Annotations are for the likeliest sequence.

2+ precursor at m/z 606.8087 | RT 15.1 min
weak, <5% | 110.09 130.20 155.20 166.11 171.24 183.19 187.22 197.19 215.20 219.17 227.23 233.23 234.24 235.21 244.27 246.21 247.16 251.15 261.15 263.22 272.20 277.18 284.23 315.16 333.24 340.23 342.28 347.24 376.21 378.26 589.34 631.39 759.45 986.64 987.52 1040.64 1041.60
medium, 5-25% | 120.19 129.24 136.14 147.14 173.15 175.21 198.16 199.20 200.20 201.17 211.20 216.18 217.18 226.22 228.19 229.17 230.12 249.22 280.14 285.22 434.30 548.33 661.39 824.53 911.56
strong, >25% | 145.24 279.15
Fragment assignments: y1-H2O+ at 129.24, imm(Y) at 136.14, a2+ at 145.24, y1+ at 147.14, b2-H2O+ at 155.20, b2+ at 173.15, y2-H2O+ at 228.19, y2-NH3+ at 229.17, y2+ at 246.21, b3-H2O+ at 284.23, y3+ at 333.24, y4+ at 434.30, y5+ at 548.33, y6+ at 661.39, y7+ at 824.53, y8+ at 911.56, y9+ at 1040.64, y9+ isotope at 1041.60
Call: TAESYLNTSVK (firm, 99%)
PTMs: none; Calculated mass: 1211.6034 Da; Precursor mass error: -0.4 ppm; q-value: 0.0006; Protein match: Heat shock protein cognate 5 (408605, A0A7M6ULL9); Location: 183-193; Species: Apis mellifera; Termini: one end was not made by the enzyme; Order not fixed by the main ion series: T1-A2

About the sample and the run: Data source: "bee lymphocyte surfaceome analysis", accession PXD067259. Organism: Apis mellifera. Recorded for this sample: material: hemocytes; extract: cell-surface tryptic shaving peptides. enzyme=trypsin. Fragmentation: HCD; instrument: Orbitrap Exploris 240. Low-resolution MS/MS; allow 0.5 m/z on fragment masses.